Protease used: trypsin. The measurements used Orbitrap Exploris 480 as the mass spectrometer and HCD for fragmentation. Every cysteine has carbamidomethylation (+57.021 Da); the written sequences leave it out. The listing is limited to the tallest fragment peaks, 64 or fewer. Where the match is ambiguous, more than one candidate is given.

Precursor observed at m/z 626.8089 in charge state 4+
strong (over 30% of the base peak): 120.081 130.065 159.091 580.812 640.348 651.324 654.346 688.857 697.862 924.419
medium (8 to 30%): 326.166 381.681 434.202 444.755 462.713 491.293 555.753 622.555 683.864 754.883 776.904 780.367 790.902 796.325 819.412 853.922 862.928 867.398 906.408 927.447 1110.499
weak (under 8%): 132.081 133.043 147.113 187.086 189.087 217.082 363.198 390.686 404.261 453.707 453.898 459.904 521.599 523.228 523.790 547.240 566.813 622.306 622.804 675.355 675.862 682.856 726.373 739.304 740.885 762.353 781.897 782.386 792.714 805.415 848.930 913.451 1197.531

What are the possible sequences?
1. YRALRLDTGNFSWGSECSTRK: high, 99%

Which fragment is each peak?
imm F: 120.081
imm C(cam): 133.043
y1: 147.113
imm W: 159.091
internal-ST: 189.087
internal-DT: 217.082
y5++: 326.166
y6-H2O++: 381.681
y6++: 390.686
y3: 404.261
y7++: 434.202
b7++: 444.755
y8-H2O++: 453.707
y8++: 462.713
y4: 491.293
b9++: 523.790
y9-NH3++: 547.240
y9++: 555.753
b10++: 580.812
p-H2O++++: 622.306
p-NH3++++: 622.555
p-NH3++++ isotope: 622.804
y5: 651.324
b11++: 654.346
b12-H2O++: 688.857
b12++: 697.862
y6-H2O: 762.353
y6: 780.367
b13-H2O++: 781.897
b13-NH3++: 782.386
b13++: 790.902
b14++: 819.412
b15-H2O++: 853.922
b15++: 862.928
y7: 867.398
y8-H2O: 906.408
y8: 924.419
b16++: 927.447
y9: 1110.499
y10: 1197.531